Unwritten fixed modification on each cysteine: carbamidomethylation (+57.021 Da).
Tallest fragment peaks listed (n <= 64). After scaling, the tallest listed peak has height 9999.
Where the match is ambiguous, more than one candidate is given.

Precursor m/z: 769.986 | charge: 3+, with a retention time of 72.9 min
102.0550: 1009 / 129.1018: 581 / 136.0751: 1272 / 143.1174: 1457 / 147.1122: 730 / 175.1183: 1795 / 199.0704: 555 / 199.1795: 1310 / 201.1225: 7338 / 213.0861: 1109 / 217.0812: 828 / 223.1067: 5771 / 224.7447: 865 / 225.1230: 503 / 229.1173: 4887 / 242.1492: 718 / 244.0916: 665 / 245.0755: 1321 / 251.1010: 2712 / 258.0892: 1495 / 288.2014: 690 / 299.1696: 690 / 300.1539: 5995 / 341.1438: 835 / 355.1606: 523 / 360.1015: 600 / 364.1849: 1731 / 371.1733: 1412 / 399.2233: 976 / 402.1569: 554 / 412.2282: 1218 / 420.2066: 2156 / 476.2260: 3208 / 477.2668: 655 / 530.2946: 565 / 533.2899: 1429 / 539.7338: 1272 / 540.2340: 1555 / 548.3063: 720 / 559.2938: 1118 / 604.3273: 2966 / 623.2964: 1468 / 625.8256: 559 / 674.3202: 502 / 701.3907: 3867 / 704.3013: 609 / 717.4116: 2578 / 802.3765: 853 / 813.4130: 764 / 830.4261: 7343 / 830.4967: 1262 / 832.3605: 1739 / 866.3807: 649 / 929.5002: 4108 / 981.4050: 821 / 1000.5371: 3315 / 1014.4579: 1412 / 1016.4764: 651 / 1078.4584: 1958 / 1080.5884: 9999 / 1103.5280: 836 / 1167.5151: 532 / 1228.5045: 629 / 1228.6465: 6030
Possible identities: {"DEDQPCIVGSEPDQDFPGM(ox)R": 0.90}
PTMs: oxidation on M19
Theoretical neutral mass: 2306.9420 Da
Share of listed intensity explained: 18%
Backbone bonds with an ion: 8 of 19
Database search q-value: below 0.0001
Measured neutral mass: 2306.936 Da
Marked peaks:
102.0550: 1009 immonium E / 129.1018: 581 unknown / 136.0751: 1272 unknown / 143.1174: 1457 unknown / 147.1122: 730 unknown / 175.1183: 1795 y1 / 199.0704: 555 unknown / 199.1795: 1310 unknown / 201.1225: 7338 unknown / 213.0861: 1109 unknown / 217.0812: 828 a2 / 223.1067: 5771 unknown / 224.7447: 865 unknown / 225.1230: 503 unknown / 229.1173: 4887 unknown / 242.1492: 718 unknown / 244.0916: 665 unknown / 245.0755: 1321 b2 / 251.1010: 2712 unknown / 258.0892: 1495 unknown / 288.2014: 690 unknown / 299.1696: 690 unknown / 300.1539: 5995 unknown / 341.1438: 835 unknown / 355.1606: 523 unknown / 360.1015: 600 b3 / 364.1849: 1731 unknown / 371.1733: 1412 unknown / 399.2233: 976 unknown / 402.1569: 554 unknown / 412.2282: 1218 y4-CH4SO / 420.2066: 2156 unknown / 476.2260: 3208 y4 / 477.2668: 655 unknown / 530.2946: 565 unknown / 533.2899: 1429 unknown / 539.7338: 1272 y9^2 / 540.2340: 1555 y9^2 isotope / 548.3063: 720 unknown / 559.2938: 1118 y5-CH4SO / 604.3273: 2966 unknown / 623.2964: 1468 y5 / 625.8256: 559 unknown / 674.3202: 502 y6-CH4SO / 701.3907: 3867 unknown / 704.3013: 609 unknown / 717.4116: 2578 unknown / 802.3765: 853 y7-CH4SO / 813.4130: 764 unknown / 830.4261: 7343 unknown / 830.4967: 1262 unknown / 832.3605: 1739 unknown / 866.3807: 649 y7 / 929.5002: 4108 unknown / 981.4050: 821 y8 / 1000.5371: 3315 unknown / 1014.4579: 1412 y9-CH4SO / 1016.4764: 651 unknown / 1078.4584: 1958 y9 / 1080.5884: 9999 unknown / 1103.5280: 836 unknown / 1167.5151: 532 unknown / 1228.5045: 629 unknown / 1228.6465: 6030 unknown

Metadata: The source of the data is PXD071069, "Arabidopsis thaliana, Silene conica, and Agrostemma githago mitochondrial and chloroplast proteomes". Sample conditions: organism: Arabidopsis thaliana; strain: Col-0; material: purified chloroplasts from rosette leaves; time: about 9 weeks after sowing; medium: potting mix, short day (10 h light); extract: PreOmics iST lysis, S-trap tryptic digest. The peptides result from digestion with trypsin. Fragmentation was carried out by HCD, with Q Exactive HF as the instrument.